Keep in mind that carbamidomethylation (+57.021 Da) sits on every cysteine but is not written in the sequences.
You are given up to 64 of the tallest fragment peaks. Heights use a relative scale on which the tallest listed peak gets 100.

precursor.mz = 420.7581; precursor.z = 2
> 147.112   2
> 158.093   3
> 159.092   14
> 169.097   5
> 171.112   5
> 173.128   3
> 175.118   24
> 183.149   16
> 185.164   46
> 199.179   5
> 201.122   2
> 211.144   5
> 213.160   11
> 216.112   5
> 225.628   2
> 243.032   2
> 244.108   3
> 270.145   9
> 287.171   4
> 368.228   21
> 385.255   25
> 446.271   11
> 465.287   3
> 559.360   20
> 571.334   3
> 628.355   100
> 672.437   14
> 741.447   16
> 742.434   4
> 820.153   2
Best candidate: VLGWPLR
Probability: 99%
Elemental formula: C41H65N11O8; Mass error: -0.1 ppm; Explained intensity: 73%; Bonds covered: 4 of 6; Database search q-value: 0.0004; Order taken from the database: V1-L2, P5-L6
Annotation:
175.118  y1
385.255  y3
571.334  y4
628.355  y5
213.160  b2
158.093  y1-NH3
368.228  y3-NH3
185.164  a2
171.112  internal LG
183.149  internal PL-CO
211.144  internal PL
216.112  internal GW-CO
244.108  internal GW
159.092  imm. W

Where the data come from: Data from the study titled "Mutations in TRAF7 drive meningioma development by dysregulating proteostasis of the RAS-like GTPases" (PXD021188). The sample derives from Homo sapiens. Sample conditions: material: primary meningeal cells; extract: tryptic digest, total proteome. Peptides were generated by digestion with trypsin. Note that the instrument was Q Exactive HF.